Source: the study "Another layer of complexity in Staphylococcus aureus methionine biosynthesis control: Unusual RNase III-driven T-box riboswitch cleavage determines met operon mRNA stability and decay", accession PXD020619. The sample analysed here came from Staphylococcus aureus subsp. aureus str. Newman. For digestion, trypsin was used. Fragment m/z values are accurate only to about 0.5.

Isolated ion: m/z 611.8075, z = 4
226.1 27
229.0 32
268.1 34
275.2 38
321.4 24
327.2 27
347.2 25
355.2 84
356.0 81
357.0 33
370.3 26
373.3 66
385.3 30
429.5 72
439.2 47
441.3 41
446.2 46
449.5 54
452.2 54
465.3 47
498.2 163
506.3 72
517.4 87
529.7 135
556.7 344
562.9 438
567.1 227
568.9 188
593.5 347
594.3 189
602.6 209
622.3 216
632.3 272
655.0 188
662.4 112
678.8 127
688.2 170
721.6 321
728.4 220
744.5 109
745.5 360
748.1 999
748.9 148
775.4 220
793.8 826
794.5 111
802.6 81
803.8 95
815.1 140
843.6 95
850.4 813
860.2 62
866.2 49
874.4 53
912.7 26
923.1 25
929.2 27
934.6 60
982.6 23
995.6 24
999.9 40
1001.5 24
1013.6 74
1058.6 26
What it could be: no reliable match
Measured neutral mass: 2443.201 Da